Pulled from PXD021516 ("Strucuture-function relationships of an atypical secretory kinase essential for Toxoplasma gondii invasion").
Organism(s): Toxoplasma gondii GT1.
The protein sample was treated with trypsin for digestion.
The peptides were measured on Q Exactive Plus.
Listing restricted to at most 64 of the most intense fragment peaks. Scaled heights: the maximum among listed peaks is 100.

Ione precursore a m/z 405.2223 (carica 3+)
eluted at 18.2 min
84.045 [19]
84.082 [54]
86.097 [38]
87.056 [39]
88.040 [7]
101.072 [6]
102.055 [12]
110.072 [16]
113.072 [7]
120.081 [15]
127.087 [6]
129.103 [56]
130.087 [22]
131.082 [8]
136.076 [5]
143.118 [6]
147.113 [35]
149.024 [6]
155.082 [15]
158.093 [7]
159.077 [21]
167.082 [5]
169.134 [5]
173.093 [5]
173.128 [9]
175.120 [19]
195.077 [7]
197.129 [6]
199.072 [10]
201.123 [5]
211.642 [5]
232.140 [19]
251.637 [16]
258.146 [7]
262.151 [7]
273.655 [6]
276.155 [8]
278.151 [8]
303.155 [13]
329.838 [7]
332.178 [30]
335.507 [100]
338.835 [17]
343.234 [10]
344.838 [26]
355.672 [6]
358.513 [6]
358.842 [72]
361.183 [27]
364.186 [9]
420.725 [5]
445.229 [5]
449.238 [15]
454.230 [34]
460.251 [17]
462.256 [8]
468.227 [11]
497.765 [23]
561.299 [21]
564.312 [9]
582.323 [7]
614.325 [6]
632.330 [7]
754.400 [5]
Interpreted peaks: 175.120 = y(1); 232.140 = y(2); 361.183 = y(3); 460.251 = y(4); 561.299 = y(5); 632.330 = y(6); 582.323 = b(6); 158.093 = y(1)-NH3; 614.325 = y(6)-H2O; 564.312 = b(6)-H2O; 84.045 = immonium E-H2O; 84.082 = immonium K-NH3; 102.055 = immonium E
Peptide call: KGPPTTATVEGR 90%
Mods: none
Molecular formula: C51H88N16O18
Theoretical neutral mass: 1212.6463 Da
Precursor error: -1.0 ppm
Share of listed intensity explained: 21%
Bonds covered: 6 of 11
Residues the ladder does not order: K1-T6